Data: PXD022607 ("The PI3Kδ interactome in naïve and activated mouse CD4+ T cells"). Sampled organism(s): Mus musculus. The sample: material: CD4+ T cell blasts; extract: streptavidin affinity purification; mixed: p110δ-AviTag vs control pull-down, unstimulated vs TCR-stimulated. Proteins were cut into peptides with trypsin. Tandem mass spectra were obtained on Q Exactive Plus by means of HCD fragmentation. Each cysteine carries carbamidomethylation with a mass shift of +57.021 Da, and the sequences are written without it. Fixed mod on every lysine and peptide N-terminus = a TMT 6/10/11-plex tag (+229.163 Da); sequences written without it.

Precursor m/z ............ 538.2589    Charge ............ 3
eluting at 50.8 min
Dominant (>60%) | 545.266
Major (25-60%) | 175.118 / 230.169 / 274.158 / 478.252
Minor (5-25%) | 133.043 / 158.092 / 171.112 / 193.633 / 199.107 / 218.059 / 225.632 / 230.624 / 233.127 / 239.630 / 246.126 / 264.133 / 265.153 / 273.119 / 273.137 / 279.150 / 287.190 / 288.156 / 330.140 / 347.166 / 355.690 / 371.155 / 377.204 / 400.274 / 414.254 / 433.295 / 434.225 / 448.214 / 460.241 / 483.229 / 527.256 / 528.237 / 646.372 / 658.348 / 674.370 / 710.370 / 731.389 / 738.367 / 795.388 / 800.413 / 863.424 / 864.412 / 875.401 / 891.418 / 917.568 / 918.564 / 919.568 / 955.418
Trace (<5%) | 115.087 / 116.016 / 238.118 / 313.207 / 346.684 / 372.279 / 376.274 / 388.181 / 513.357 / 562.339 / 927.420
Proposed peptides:
1. M[+15.9949]TPYGCLPTGDR: 0.99
Formula: C65[13C]4H110N17[15N]O22S2; Theoretical neutral mass: 1611.7588 Da; Error: -2.4 ppm; Cleavages seen: 9 of 11; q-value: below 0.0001; Precursor neutral mass: 1611.755 Da; Residues the ladder does not order: P3-Y4, G10-D11
Labelled peaks: 545.266 [y(5)], 478.252 [b(2)], 175.118 [y(1)], 230.169 [intact tag], 133.043 [immonium C(cam)], 448.214 [y(4)], 273.137 [y(5)^2+], 738.367 [b(4)], 731.389 [b(5)-CH4SO], 414.254 [b(2)-CH4SO], 795.388 [b(5)], 377.204 [b(1)], 528.237 [y(5)-NH3], 347.166 [y(3)], 171.112 [internal TP-CO], 891.418 [b(6)-CH4SO], 658.348 [y(6)], 875.401 [y(8)], 527.256 [y(5)-H2O], 955.418 [b(6)], 158.092 [y(1)-NH3], 674.370 [b(4)-CH4SO], 460.241 [b(2)-H2O], 371.155 [internal PTGD], 218.059 [internal GC], 273.119 [y(2)-NH3], 330.140 [y(3)-NH3], 710.370 [a(4)], 264.133 [y(5)-H2O^2+], 199.107 [internal TP], 927.420 [a(6)]